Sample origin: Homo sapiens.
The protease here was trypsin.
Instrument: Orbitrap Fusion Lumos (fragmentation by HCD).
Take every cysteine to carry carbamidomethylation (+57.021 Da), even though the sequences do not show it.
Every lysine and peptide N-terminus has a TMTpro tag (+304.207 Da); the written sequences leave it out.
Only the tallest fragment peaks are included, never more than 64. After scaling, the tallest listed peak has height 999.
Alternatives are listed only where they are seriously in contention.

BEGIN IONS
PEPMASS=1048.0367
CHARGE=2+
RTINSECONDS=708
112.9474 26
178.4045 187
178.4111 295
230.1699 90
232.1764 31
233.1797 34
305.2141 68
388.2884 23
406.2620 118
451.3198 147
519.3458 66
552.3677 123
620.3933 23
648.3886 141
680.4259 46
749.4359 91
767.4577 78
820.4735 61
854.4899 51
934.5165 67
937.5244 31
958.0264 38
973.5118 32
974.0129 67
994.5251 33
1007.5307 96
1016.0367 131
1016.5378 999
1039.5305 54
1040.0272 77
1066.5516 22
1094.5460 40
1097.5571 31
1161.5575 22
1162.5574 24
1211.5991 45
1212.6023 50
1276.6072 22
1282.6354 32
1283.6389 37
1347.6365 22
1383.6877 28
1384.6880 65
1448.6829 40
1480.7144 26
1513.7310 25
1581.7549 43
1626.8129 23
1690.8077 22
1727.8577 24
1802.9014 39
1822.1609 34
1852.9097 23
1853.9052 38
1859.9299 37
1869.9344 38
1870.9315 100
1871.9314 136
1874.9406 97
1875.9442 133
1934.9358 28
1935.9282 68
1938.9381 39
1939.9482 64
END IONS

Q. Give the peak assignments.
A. 451.3198 -> y1 +K; 552.3677 -> y2 +T; 680.4259 -> y3 +Q; 767.4577 -> y4 +S; 854.4899 -> y5 +S; 1161.5575 -> y7 +CM[Oxidation]; 406.2620 -> b1 +T; 519.3458 -> b2 +L; 648.3886 -> b3 +E; 749.4359 -> b4 +T; 820.4735 -> b5 +A; 934.5165 -> b6 +N; 1094.5460 -> b7 +C; 937.5244 -> y6-CH4SO; 1097.5571 -> y7-CH4SO; 1211.5991 -> y8-CH4SO; 1282.6354 -> y9-CH4SO; 1383.6877 -> y10-CH4SO; 620.3933 -> a3; 1066.5516 -> a7; 1016.0367 -> p-CH4SO 2+; 1039.5305 -> p-NH3 2+; 305.2141 -> tag ion; 1040.0272 -> p-NH3 2+ M+1; 1162.5574 -> y7 M+1; 1212.6023 -> y8-CH4SO M+1; 1283.6389 -> y9-CH4SO M+1

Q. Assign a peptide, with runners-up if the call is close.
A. TLETANCM[Oxidation]SSQTK
Match probability: 0.99
Lower-ranked matches: none in contention

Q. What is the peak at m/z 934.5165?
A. The signal at m/z 934.5165 corresponds to b6, namely the first 6 residues (TLETAN), charge 1+.

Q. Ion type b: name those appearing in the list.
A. b1, b2, b3, b4, b5, b6 and b7.

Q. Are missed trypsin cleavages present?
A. No.